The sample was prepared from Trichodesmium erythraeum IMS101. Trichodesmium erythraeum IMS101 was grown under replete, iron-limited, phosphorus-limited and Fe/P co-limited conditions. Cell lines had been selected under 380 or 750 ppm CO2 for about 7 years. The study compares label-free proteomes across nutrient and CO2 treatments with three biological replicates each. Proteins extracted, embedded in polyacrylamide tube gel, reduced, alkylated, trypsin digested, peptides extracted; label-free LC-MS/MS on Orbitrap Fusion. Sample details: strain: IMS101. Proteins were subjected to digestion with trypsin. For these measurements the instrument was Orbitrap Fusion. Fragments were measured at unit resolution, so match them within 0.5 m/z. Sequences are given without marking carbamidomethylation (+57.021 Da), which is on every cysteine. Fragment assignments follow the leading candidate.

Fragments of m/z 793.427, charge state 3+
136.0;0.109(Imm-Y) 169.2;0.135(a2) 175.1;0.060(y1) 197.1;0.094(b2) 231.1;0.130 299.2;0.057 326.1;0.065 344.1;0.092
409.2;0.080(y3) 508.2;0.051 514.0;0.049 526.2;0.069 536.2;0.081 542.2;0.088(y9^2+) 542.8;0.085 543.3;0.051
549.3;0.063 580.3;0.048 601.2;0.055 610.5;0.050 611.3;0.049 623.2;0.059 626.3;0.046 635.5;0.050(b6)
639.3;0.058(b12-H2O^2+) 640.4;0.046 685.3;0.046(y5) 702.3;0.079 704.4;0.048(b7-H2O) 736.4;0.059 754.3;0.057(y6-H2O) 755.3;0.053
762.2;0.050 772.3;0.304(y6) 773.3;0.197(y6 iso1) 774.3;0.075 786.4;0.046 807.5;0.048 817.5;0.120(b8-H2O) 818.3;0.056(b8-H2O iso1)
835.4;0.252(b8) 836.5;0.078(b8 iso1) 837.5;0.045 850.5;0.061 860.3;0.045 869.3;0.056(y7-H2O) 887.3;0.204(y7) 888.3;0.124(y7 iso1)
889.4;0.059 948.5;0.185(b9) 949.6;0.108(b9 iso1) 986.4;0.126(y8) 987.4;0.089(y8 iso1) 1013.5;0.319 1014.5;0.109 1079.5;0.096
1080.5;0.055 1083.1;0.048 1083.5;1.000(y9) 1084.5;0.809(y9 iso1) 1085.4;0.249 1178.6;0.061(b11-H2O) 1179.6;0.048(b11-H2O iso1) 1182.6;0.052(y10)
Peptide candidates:
  VPLPVESLIFTVPVDSFEAYR	near certain
Elemental formula: C113H172N24O32 | Calculated mass: 2377.2569 Da | Intensity explained: 64% | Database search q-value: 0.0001 | From protein: Heat shock protein 70 (Tery_0893, Q117N0) | Position in protein: 120-140 | Organism: Trichodesmium erythraeum | Precursor neutral mass: 2377.259 Da